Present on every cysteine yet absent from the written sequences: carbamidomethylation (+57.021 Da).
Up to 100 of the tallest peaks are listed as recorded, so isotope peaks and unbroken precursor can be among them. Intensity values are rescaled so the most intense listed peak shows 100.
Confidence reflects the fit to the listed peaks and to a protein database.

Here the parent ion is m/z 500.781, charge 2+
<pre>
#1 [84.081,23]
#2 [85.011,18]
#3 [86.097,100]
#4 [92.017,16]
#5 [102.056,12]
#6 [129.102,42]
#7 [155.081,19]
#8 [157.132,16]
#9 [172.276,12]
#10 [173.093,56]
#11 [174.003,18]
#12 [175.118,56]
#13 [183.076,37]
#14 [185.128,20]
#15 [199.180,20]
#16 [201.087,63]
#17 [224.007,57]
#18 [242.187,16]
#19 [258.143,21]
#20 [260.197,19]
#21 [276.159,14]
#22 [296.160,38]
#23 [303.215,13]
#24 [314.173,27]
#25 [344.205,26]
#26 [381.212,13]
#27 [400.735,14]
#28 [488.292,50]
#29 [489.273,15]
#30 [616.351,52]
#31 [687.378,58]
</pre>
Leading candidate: EALAQANKR
Reliability: very high
PTMs: none | Formula: C41H73N15O14 | Monoisotopic mass: 999.5461 Da | Bonds covered: 6 of 8 | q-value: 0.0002 | Protein match: Translation initiation factor IF-2 (infB, Q97S57) | Neutral mass: 999.547 Da | Residues whose order the peaks leave open: E1-A2, A6-N7
Annotation: 84.081: immonium K-NH3; 86.097: immonium L/I; 102.056: a1; 157.132: internal AL-CO; 173.093: a2; 175.118: y1; 183.076: b2-H2O; 185.128: internal AL; 201.087: b2; 296.160: b3-H2O; 303.215: y2; 314.173: b3; 344.205: y6++; 400.735: y7++; 488.292: y4; 616.351: y5; 687.378: y6

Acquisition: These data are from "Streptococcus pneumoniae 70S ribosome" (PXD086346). The sample was taken from Streptococcus pneumoniae TIGR4. Experimental condition: strain: TIGR4; material: purified 70S ribosome; extract: in-gel trypsin digest, three gel slices. Proteolysis: trypsin. The spectra were recorded on Q Exactive HF.